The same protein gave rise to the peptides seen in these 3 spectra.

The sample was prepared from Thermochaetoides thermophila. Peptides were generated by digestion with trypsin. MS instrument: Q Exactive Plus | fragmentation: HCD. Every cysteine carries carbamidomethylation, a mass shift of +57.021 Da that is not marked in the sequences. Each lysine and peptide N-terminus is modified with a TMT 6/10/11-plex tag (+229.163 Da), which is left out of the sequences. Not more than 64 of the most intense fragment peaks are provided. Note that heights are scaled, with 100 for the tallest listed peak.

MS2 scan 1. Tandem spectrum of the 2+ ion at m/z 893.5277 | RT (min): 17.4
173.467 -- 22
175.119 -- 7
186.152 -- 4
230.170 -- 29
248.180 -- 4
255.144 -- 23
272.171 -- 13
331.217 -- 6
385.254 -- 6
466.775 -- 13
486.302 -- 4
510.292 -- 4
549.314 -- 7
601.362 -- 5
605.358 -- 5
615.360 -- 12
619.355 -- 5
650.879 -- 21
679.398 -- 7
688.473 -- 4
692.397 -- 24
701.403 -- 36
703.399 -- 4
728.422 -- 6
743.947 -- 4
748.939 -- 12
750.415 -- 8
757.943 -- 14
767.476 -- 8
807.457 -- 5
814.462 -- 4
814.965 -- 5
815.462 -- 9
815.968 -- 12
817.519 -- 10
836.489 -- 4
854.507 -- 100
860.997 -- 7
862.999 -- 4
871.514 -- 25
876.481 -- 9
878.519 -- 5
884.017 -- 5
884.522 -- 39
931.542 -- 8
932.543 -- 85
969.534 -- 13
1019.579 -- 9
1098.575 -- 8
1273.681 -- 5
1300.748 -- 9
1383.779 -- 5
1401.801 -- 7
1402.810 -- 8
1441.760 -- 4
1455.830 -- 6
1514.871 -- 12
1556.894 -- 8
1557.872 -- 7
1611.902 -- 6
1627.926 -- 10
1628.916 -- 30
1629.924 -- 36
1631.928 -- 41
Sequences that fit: {"TKEDSPLATLPR": 0.99}
Fragment ions: y1 +R = 175.119; y2 +P = 272.171; y3 +L = 385.254; y4 +T = 486.302; y7 +PLA = 767.476; y8 +S = 854.507; y9 +D = 969.534; y10 +E = 1098.575; y11 +K = 1455.830; y11²⁺ = 728.422; b1 +T = 331.217; b2 +K = 688.473; b3 +E = 817.519; b4 +D = 932.543; b5 +S = 1019.579; b7²⁺ +PL = 615.360; b8 +A = 1300.748; b8²⁺ = 650.879; b9 +T = 1401.801; b9²⁺ = 701.403; b10 +L = 1514.871; b10²⁺ = 757.943; y2-NH3 = 255.144; y8-H2O = 836.489; b9-H2O = 1383.779; b9-H2O²⁺ = 692.397; b10-H2O²⁺ = 748.939; prec-H2O²⁺ = 884.522; intact tag = 230.170; b9 M+1 = 1402.810

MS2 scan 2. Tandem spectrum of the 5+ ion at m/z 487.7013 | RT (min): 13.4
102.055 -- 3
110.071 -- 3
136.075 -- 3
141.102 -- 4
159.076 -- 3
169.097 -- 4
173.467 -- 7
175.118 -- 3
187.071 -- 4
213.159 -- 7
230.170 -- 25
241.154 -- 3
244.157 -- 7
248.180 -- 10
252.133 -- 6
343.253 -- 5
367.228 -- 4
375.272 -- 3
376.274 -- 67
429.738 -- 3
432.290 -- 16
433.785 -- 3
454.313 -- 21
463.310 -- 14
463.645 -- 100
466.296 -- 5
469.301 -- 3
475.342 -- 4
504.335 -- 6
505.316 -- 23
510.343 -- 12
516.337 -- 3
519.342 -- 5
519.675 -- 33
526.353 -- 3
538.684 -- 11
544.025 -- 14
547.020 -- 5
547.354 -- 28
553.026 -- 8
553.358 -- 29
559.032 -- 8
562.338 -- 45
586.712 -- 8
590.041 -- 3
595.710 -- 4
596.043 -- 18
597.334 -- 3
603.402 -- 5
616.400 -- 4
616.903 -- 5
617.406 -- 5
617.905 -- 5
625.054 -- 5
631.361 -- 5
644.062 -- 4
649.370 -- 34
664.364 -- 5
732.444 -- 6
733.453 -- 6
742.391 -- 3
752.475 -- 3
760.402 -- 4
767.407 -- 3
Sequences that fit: {"IYKPAKPATQSGEK": 0.99}
Fragment ions: y1 +K = 376.274; y2 +E = 505.316; y3 +G = 562.338; y4 +S = 649.370; b1 +I = 343.253; b3²⁺ +YK = 432.290; b5²⁺ +PA = 516.337; b6³⁺ +K = 463.645; b8³⁺ +PA = 519.675; b9³⁺ +T = 553.358; b10³⁺ +Q = 596.043; b11³⁺ +S = 625.054; b12³⁺ +G = 644.062; y2-H2O²⁺ = 244.157; y4-H2O = 631.361; y5-NH3 = 760.402; int(PA-CO) = 141.102; int(GE-CO) = 159.076; int(PA) = 169.097; int(GE) = 187.071; int(KPA) = 526.353; imm. E = 102.055; imm. Y = 136.075; intact tag = 230.170

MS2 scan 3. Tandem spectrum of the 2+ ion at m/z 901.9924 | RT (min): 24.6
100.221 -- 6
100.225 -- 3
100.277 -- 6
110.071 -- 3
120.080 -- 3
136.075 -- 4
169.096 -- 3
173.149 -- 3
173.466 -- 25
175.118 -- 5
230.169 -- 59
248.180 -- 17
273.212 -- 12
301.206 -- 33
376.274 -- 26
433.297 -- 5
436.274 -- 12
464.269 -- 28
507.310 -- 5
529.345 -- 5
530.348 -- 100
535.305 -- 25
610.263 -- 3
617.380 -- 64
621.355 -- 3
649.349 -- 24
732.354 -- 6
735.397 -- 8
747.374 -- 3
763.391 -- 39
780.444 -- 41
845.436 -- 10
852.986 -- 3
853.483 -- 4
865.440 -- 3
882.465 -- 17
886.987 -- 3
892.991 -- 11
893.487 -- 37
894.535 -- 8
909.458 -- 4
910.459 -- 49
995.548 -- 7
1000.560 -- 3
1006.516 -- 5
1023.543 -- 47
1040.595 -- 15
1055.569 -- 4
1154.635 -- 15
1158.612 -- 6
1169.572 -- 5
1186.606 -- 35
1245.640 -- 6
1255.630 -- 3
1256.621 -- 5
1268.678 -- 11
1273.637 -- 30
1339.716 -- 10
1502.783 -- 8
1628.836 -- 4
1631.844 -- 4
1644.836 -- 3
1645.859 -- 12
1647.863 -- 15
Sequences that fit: {"AYANNFLYSPGK": 0.99}
Fragment ions: y1 +K = 376.274; y2 +G = 433.297; y3 +P = 530.348; y4 +S = 617.380; y5 +Y = 780.444; y7 +FL = 1040.595; y8 +N = 1154.635; y9 +N = 1268.678; y10 +A = 1339.716; y11 +Y = 1502.783; b1 +A = 301.206; b2 +Y = 464.269; b3 +A = 535.305; b4 +N = 649.349; b5 +N = 763.391; b6 +F = 910.459; b7 +L = 1023.543; b8 +Y = 1186.606; b9 +S = 1273.637; b7-NH3 = 1006.516; b8-NH3 = 1169.572; b9-H2O = 1255.630; b9-NH3 = 1256.621; a1 = 273.212; a2 = 436.274; a3 = 507.310; a4 = 621.355; a5 = 735.397; a6 = 882.465; a7 = 995.548; a8 = 1158.612; a9 = 1245.640; prec-H2O²⁺ = 892.991; prec-NH3²⁺ = 893.487; imm. F = 120.080; imm. Y = 136.075; intact tag = 230.169

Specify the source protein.
NADH dehydrogenase [ubiquinone] iron-sulfur protein 4, mitochondrial (CTHT_0039340, G0S3Y7, Chaetomium thermophilum).

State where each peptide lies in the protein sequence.
TKEDSPLATLPR (47-58), IYKPAKPATQSGEK (109-122), AYANNFLYSPGK (192-203).

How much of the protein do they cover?
18% coverage, from 38 of 210 residues.